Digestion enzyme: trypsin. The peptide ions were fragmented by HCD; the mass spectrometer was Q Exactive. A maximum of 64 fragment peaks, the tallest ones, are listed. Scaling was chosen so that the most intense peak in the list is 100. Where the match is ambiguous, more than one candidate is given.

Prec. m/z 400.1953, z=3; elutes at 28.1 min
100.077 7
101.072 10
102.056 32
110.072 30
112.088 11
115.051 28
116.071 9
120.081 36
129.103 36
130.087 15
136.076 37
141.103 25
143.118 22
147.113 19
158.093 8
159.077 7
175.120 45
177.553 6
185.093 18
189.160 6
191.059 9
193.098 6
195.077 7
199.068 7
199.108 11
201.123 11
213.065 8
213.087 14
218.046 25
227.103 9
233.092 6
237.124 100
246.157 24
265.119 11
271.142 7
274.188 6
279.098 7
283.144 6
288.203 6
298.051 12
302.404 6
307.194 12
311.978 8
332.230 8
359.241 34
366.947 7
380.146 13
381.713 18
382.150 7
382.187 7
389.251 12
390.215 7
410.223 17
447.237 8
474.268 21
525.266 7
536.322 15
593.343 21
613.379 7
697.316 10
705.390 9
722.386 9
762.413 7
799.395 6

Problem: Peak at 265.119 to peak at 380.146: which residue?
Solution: Subtraction gives 115.027, which matches the residue mass of aspartate (D) (115.027).

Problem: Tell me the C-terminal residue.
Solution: K (lysine).

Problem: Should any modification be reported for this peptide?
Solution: Yes. Modification(s): a diglycine remnant of ubiquitin on K8.

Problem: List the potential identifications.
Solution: TYDPEGFK(gg)K
Estimated probability: 0.99

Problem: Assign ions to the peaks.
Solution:
102.06 → immonium E
120.08 → immonium F
129.10 → y_1-H2O
130.09 → y_1-NH3
136.08 → immonium Y
147.11 → y_1
237.12 → a_2
265.12 → b_2
380.15 → b_3
389.25 → y_2
410.22 → y_6++
447.24 → int. GFK(gg)
536.32 → y_3
593.34 → y_4
722.39 → y_5

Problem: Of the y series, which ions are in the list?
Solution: y1, y2, y3, y4, y5 and y6.

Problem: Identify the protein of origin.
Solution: Diphosphoinositol polyphosphate phosphohydrolase 3-alpha (NUDT10, Q8NFP7), residues 10 to 18; it is shared, with other genes numbering 1.

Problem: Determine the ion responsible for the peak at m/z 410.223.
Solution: For m/z 410.223, the assignment is y_6++: the last 6 residues (PEGFKK), charge 2+.